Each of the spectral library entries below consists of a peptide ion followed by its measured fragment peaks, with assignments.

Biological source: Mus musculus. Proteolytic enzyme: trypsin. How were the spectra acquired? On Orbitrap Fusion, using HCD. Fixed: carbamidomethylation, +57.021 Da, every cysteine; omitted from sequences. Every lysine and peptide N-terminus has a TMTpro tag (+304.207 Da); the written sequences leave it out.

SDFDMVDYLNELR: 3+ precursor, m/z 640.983
102.055: 2 imm E
103.682: 2
104.053: 24 imm M
111.747: 2
115.751: 2
120.081: 18 imm F
136.076: 21 imm Y
157.123: 2
159.092: 6
161.127: 2
172.649: 2
173.502: 38
173.982: 2
174.908: 2
175.119: 18 y1
180.365: 3
192.721: 2
194.366: 3
203.122: 2
213.016: 2
215.103: 3 int VD
230.171: 5
232.165: 3
249.160: 3
251.103: 8 int DY-CO
259.693: 3
262.168: 2
279.099: 5 int DY
288.204: 15 y2
357.179: 3 int LNE
361.682: 3
376.256: 3
418.301: 5
451.321: 16
476.570: 3
476.668: 3
489.339: 4
507.275: 17 b2
514.262: 4 y4-NH3
531.291: 20 y4
552.368: 3
602.422: 6
630.960: 3
635.442: 3
644.374: 21 y5
654.344: 7 b3
768.367: 9
769.371: 100 b4
807.437: 29 y6
816.515: 4
829.130: 3
862.408: 5
872.414: 4 a5
900.411: 31 b5
922.464: 65 y7
1021.531: 16 y8
1114.506: 16 b7
1152.570: 4 y9
1154.319: 3
Match confidence: very high, 99%

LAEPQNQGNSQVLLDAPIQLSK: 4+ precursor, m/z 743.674
101.071: 3 imm Q
102.055: 3 imm E
105.495: 2
106.231: 2
119.341: 3
120.081: 2
169.476: 3
170.665: 3
173.491: 5
173.500: 100
183.150: 9
187.072: 5
204.099: 4
226.119: 5
226.950: 3
249.032: 3
289.098: 5
305.215: 6 intact tag
339.203: 7 int PIQ
340.164: 4 int PQN
346.118: 4
372.014: 4
381.247: 7 y4-H2O++
418.301: 12 b1
451.322: 30 y1
452.755: 4
468.224: 4 int PQNQ
476.524: 3
476.572: 6
476.620: 6
476.660: 4
476.694: 5
489.338: 12 b2
495.325: 6 y6++
531.387: 4
538.354: 33 y2
543.301: 5
554.459: 4
590.387: 5 a3
618.380: 50 b3
629.793: 4
646.413: 6
651.438: 14 y3
663.837: 5
672.353: 7
724.205: 3
762.471: 5 y4-NH3
775.451: 6
776.906: 5
779.496: 10 y4
785.915: 6
843.492: 9 b5
904.496: 28
956.538: 4
957.544: 4 b6
989.628: 7 y6
1003.566: 17
1085.599: 6 b7
1111.721: 4
Match confidence: very high, 99%

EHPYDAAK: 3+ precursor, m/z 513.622
102.055: 6 imm E
104.271: 5
106.061: 4
107.775: 4
110.072: 39 imm H
110.075: 6
114.392: 5
115.406: 5
136.076: 6 imm Y
173.495: 100
173.505: 63
189.100: 7
200.663: 7
209.140: 16
215.176: 6
230.172: 7
231.470: 8
233.129: 15
286.162: 10 b2++
298.223: 8
305.215: 19 intact tag
318.987: 9
323.226: 24
330.274: 9
376.152: 12 int PYD
402.223: 23
434.259: 42 b1
451.322: 71 y1
473.734: 13 b5++
475.780: 8
477.235: 14
477.275: 11
477.311: 13
481.293: 54
493.302: 8
499.290: 8
522.359: 19 y2
540.797: 11
543.322: 23 a2
571.317: 53 b2
572.889: 9
593.398: 14 y3
708.423: 17 y4
777.514: 10
1064.510: 10
1226.176: 10
1444.284: 9
Match confidence: very high, 99%

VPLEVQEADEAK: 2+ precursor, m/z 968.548
101.071: 3 imm Q
103.486: 2
107.971: 2
109.148: 3
115.732: 2
122.292: 2
124.577: 2
135.963: 3
173.493: 19
173.503: 45
180.908: 3
183.149: 4 int PL-CO
191.401: 3
211.145: 6 int PL
212.103: 7
230.171: 8
233.181: 6
244.093: 6
283.141: 9
305.215: 26 intact tag
305.894: 3
340.187: 6 int PLE
357.178: 5 int EVQ
376.289: 41 a1
377.757: 3
403.281: 6
404.285: 100 b1
439.256: 6 int PLEV
451.322: 32 y1
476.259: 3
476.320: 4
476.379: 4
476.418: 6
476.454: 6
522.360: 22 y2
614.422: 6 b3
630.809: 4
651.404: 16 y3
667.332: 4
667.396: 11
743.463: 10 b4
766.429: 12 y4
767.402: 4
780.485: 5
808.275: 4
837.466: 13 y5
842.531: 10 b5
882.421: 7
909.519: 5
966.510: 8 y6
970.588: 5 b6
980.558: 5
1051.596: 5
1094.565: 7 y7
1166.624: 7
1193.632: 11 y8
1285.705: 5 b9
1322.677: 5 y9
1514.804: 7 y11-H2O
1532.818: 38 y11
1602.334: 4
1704.927: 4
1775.954: 9
1779.973: 8
Match confidence: very high, 99%